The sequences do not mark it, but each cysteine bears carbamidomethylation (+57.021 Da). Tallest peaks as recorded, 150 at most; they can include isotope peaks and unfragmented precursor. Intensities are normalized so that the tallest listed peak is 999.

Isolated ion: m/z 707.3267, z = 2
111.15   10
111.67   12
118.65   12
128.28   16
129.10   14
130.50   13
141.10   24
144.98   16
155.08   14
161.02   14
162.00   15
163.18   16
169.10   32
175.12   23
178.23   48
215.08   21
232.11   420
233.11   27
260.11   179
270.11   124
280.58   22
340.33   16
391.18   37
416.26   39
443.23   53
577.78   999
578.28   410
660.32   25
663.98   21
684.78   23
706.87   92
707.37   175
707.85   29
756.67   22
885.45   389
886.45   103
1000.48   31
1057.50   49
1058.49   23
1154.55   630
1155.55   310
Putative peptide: CVPGDPQEDGALR
Confidence: 99%
Alternative assignments: -
Modifications: only the fixed ones
Elemental formula: C57H92N18O22S
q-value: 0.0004
Residues the ladder does not order: C1-V2, P6-D9, G10-L12
Annotation:
- 155.08: int PG
- 175.12: y1
- 232.11: a2
- 233.11: a2 iso1
- 260.11: b2
- 270.11: int PGD
- 416.26: y4
- 443.23: y8 2+
- 577.78: y11 2+
- 578.28: y11 2+ iso1
- 885.45: y8
- 886.45: y8 iso1
- 1000.48: y9
- 1057.50: y10
- 1154.55: y11
- 1155.55: y11 iso1

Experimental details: The digesting enzyme was trypsin. Fragmentation by HCD; spectra measured on Orbitrap Fusion Lumos.